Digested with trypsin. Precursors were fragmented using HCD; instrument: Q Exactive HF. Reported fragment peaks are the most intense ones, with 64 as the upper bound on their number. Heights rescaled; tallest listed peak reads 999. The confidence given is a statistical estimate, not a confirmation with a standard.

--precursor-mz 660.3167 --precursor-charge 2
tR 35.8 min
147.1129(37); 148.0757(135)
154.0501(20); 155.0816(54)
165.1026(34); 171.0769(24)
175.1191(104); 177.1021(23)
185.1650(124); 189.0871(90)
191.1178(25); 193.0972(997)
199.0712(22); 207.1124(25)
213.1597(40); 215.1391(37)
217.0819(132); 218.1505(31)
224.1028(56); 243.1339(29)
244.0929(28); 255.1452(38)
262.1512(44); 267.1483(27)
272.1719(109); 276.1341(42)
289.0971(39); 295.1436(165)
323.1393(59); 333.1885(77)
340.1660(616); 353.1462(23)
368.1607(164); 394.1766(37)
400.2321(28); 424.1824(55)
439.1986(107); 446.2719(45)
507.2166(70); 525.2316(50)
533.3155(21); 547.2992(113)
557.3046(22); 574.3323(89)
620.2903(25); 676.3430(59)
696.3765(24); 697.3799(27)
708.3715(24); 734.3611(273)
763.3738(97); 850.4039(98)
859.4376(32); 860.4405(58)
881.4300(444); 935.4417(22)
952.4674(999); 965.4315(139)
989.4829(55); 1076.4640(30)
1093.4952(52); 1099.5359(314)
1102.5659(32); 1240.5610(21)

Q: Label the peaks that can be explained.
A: [(175.1191, "y1"), (193.0972, "a1"), (262.1512, "y2"), (289.0971, "int C[Carbamidomethyl]Q"), (333.1885, "y3"), (340.1660, "a2"), (368.1607, "b2"), (439.1986, "b3"), (446.2719, "y4"), (557.3046, "y5-NH3"), (574.3323, "y5"), (734.3611, "y6"), (881.4300, "y7"), (935.4417, "y8-NH3"), (952.4674, "y8"), (1099.5359, "y9")]

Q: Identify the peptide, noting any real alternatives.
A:
#1 [Carbamidomethyl]-YFAFC[Carbamidomethyl]QIASR: 0.85

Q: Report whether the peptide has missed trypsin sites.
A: None.

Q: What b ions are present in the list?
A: b2 and b3.